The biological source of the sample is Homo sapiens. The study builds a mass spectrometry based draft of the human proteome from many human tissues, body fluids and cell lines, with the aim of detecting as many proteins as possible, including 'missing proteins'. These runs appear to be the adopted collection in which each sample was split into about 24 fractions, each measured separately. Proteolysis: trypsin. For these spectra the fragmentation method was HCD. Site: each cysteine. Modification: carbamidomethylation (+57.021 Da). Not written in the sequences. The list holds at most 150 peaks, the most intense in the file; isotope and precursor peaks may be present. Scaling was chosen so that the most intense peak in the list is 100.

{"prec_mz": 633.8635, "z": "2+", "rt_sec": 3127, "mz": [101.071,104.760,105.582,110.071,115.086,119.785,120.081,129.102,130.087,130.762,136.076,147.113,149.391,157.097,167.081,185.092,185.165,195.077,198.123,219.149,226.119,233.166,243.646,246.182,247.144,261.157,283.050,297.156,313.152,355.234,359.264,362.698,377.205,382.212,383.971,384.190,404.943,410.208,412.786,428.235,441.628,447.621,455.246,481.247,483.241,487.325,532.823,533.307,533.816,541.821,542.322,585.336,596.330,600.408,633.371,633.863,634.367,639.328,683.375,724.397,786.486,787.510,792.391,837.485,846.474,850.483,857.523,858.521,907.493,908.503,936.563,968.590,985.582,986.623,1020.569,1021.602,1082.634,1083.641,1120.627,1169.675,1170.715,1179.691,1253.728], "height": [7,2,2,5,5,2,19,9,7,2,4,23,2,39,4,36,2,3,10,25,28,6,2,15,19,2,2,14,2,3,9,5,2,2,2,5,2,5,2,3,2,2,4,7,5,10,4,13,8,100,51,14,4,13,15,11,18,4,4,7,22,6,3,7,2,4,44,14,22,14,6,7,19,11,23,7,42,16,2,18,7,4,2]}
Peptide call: PSPQAWLQLVK
Probability: 99%
Theoretical neutral mass: 1265.7132 Da | Bond coverage: 10 of 10 | Source protein: E3 ubiquitin-protein ligase RNF213 (RNF213, Q63HN8) | Species: Homo sapiens | Residues whose order the peaks leave open: none
Labelled peaks: immonium Q = 101.071; y1-H2O = 129.102; y1-NH3 = 130.087; y1 = 147.113; a2 = 157.097; b2-H2O = 167.081; b2 = 185.092; internal PQ-CO = 198.123; internal PQ = 226.119; y2 = 246.182; internal PQA = 297.156; internal SPQ = 313.152; internal LQL = 355.234; y3 = 359.264; internal SPQA = 384.190; y4 = 487.325; y9-NH3(2+) = 533.307; y9(2+) = 541.821; y9(2+) M+1 = 542.322; y10(2+) = 585.336; y5 = 600.408; precursor(2+) = 633.863; y6 = 786.486; y7 = 857.523; y7 M+1 = 858.521; y8 = 985.582; y9 = 1082.634; y9 M+1 = 1083.641; y10 = 1169.675